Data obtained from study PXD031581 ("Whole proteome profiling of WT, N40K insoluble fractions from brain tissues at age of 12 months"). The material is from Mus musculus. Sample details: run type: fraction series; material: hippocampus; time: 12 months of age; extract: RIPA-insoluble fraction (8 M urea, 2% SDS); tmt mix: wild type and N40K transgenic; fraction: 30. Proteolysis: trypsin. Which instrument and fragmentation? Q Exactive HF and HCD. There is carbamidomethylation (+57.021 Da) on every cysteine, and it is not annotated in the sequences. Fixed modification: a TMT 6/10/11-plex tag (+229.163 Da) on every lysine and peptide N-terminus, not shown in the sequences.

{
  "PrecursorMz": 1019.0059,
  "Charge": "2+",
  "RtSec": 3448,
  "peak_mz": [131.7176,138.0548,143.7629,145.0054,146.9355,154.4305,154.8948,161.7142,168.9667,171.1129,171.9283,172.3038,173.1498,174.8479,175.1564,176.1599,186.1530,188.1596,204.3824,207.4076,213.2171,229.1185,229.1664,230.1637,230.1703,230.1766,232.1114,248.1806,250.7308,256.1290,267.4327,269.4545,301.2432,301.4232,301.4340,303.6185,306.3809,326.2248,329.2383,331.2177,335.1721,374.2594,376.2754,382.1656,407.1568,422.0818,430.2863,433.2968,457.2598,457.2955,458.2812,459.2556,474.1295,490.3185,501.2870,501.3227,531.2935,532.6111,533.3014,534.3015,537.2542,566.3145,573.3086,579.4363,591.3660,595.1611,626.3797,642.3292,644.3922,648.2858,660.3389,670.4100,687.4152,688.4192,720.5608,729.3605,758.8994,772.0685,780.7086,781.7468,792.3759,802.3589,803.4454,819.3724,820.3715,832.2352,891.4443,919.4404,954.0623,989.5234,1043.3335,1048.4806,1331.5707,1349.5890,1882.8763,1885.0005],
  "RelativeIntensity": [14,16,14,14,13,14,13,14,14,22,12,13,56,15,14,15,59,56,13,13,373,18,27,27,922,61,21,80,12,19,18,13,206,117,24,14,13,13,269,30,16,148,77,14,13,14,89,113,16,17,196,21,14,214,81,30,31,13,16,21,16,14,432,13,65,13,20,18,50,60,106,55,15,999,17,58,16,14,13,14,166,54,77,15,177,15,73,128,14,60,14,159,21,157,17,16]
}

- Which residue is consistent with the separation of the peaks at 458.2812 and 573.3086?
  Observed 115.0274, residue mass 115.0269, matched to aspartate (D).

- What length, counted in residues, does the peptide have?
  A total of 14 residues.

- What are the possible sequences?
  VEDSCVEWDPTGGK 99%

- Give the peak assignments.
  y5 at 688.42, cleaved tag at 230.17, b3 at 573.31, b1 at 329.24, y3 at 490.32, a1 at 301.24, b2 at 458.28, b5 at 820.37, a5 at 792.38, b7 at 1048.48, b9 at 1349.59, b6 at 919.44, y2 at 433.30, b4 at 660.34, a2 at 430.29, y6 at 803.45, y1 at 376.28, a6 at 891.44, y4 at 591.37, y7 at 989.52, y5-H2O at 670.41, b5-H2O at 802.36, b9-H2O at 1331.57, internal PTG at 256.13, b4-H2O at 642.33, internal VE at 229.12

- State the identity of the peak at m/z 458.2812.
  mz=458.2812; ion=b2; description=the first 2 residues (VE), charge 1+

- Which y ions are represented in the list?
  y1, y2, y3, y4, y5, y6 and y7.

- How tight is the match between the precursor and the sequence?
  m/z calculated: 1019.0036. Resulting error: +2.3 ppm.

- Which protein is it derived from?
  FSD1-like protein (Fsd1l, Q8BYN5), residues 283 to 296.